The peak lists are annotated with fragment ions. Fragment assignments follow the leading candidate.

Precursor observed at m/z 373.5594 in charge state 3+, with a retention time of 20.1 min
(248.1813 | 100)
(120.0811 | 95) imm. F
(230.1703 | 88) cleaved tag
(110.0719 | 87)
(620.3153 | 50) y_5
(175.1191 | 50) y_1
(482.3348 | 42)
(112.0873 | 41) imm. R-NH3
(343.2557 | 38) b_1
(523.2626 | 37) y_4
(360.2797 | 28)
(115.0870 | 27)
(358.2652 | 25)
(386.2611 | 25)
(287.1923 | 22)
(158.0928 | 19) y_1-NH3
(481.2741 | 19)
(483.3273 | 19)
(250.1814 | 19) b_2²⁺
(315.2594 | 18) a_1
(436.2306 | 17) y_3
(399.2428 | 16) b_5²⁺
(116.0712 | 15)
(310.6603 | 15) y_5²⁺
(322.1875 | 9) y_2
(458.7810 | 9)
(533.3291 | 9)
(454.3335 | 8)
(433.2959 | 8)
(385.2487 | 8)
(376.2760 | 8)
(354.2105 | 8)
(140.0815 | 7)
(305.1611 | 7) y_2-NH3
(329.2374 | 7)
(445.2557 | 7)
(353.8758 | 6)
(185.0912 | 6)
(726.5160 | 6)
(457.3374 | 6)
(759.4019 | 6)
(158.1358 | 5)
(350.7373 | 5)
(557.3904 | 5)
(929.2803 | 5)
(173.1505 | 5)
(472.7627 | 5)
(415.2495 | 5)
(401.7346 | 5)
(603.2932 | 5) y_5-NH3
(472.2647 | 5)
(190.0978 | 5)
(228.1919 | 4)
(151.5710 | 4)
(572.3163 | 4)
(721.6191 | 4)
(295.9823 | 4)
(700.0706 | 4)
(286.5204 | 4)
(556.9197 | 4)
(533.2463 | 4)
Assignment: (+229.16)-LRPSNFR
Estimated confidence: 99%
Calculated mass: 1117.6559 Da
Share of listed intensity explained: 47%
Cleavages seen: 6 of 6
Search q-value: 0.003
Precursor neutral mass: 1117.656 Da

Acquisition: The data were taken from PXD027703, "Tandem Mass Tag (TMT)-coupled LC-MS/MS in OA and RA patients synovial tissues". The sample was obtained from Homo sapiens. Sample conditions: run type: fraction series; material: synovial tissue; mixed groups: rheumatoid arthritis pools and osteoarthritis pools; extract: high pH reversed-phase peptide fraction. For digestion, trypsin was used. Spectra were acquired by HCD fragmentation; the instrument was Q Exactive.